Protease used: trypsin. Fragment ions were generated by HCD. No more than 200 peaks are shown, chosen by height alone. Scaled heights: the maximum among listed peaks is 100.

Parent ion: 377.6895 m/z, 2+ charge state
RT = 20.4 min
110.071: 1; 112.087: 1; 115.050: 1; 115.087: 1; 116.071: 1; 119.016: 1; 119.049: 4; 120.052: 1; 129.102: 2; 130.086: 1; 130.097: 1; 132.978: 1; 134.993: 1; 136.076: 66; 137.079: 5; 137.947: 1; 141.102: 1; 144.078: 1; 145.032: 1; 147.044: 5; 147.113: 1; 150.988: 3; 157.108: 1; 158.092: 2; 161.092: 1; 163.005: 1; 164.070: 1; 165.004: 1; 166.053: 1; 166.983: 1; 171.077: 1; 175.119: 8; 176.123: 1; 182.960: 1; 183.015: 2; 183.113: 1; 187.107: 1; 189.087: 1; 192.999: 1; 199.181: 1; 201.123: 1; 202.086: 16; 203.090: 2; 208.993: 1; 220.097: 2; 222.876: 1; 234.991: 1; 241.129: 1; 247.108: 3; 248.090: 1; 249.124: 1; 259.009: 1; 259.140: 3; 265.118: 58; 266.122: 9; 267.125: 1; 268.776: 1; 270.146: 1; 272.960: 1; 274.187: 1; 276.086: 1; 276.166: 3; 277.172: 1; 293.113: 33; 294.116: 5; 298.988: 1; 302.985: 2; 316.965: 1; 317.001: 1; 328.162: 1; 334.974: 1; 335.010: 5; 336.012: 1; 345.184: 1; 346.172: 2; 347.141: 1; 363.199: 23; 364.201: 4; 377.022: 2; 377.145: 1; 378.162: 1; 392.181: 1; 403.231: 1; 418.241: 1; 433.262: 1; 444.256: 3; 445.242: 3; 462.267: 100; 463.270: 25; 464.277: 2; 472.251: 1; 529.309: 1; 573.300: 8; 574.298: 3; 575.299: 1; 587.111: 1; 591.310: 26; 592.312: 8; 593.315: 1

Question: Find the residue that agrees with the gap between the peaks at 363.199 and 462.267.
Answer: The gap comes to 99.068. The residue that fits is valine (V), residue mass 99.068.

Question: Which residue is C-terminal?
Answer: That is arginine (R).

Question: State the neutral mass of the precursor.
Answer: It comes to 753.364 Da, via (m/z − 1.00728) × 2.

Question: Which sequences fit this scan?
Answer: {"YEVSTR": "99%"}

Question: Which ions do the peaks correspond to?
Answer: {"175.12": "y1", "276.17": "y2", "363.20": "y3", "462.27": "y4", "591.31": "y5", "293.11": "b2", "392.18": "b3", "157.11": "y1-18", "158.09": "y1-17", "259.14": "y2-17", "345.18": "y3-18", "346.17": "y3-17", "444.26": "y4-18", "445.24": "y4-17", "573.30": "y5-18", "265.12": "a2", "161.09": "int. ST-28", "171.08": "int. ST-18", "187.11": "int. VS", "189.09": "int. ST", "112.09": "R-17 immonium", "136.08": "Y immonium", "137.08": "Y immonium M+1", "176.12": "y1 M+1", "266.12": "a2 M+1", "267.13": "a2 M+2", "277.17": "y2 M+1", "294.12": "b2 M+1", "364.20": "y3 M+1", "463.27": "y4 M+1", "464.28": "y4 M+2", "574.30": "y5-18 M+1", "575.30": "y5-18 M+2", "592.31": "y5 M+1", "593.32": "y5 M+2"}